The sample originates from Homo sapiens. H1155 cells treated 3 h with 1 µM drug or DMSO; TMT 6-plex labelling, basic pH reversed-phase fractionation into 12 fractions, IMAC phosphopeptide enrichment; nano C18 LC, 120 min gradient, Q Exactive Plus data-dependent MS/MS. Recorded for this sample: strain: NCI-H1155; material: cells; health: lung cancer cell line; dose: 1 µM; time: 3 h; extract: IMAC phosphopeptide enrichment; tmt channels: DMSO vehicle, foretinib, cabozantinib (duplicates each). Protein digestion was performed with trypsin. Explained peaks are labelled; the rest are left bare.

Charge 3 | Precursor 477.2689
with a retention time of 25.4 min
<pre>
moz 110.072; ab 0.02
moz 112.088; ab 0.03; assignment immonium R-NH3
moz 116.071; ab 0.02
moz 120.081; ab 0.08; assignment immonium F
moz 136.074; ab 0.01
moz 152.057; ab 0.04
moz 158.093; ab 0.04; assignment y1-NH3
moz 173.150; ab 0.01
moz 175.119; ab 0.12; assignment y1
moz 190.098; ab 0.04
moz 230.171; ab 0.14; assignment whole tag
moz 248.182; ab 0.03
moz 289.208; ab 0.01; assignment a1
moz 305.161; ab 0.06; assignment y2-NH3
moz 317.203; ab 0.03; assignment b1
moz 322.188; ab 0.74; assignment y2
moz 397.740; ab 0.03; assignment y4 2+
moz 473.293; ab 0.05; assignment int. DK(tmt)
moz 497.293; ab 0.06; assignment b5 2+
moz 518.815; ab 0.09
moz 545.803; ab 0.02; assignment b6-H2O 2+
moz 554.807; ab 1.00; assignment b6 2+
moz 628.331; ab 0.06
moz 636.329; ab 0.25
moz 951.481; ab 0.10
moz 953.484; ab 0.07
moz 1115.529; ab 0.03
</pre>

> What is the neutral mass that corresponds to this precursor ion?
That works out to 1428.785 Da: (m/z − 1.00728) × 3.

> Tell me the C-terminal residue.
Arginine (R)

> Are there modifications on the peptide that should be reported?
Yes. The peptide carries the following: a TMT 6/10/11-plex tag on the N-terminus and a TMT 6/10/11-plex tag on K5.

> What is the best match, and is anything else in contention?
(tmt)-SFGDK(tmt)DFR
P(correct): 0.99

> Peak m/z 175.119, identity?
Peak m/z 175.119 -> y1: the last residue (R), charge 1+.

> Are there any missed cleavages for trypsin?
missed=1; after K5.